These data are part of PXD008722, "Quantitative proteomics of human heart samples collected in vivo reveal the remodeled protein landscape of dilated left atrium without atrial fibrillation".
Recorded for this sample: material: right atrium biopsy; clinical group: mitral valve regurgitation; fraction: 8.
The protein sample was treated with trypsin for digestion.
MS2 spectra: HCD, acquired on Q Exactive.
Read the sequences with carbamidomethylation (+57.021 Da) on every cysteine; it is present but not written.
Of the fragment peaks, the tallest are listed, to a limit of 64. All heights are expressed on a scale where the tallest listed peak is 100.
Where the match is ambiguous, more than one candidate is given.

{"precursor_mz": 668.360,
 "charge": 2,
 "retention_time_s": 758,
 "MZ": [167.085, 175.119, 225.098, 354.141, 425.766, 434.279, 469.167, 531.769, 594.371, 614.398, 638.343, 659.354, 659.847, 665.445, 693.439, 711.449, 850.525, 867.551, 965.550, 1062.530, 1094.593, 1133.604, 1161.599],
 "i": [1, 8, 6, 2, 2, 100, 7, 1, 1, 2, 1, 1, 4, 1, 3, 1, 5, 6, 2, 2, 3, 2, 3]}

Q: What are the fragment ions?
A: y8++ (434.28); y1 (175.12); b4 (469.17); b2 (225.10); y8 (867.55); y8-NH3 (850.53); precursor-NH3++ (659.85); b11 (1161.60); y10-NH3 (1094.59); y8-NH3++ (425.77); a11 (1133.60); y6 (614.40); b10 (1062.53); b3 (354.14); y9-NH3 (965.55); internal PRVVAA (594.37); b10++ (531.77); precursor-H2O++ (659.35)

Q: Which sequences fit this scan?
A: SHEDPRVVAAVR [99%]

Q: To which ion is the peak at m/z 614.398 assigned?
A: You are looking at y6 at m/z 614.398, which corresponds to the last 6 residues (VVAAVR), charge 1+.

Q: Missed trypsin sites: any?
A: Number missed: 1, directly after R6.

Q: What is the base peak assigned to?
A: m/z 434.279, ion y8++, the last 8 residues (PRVVAAVR), charge 2+.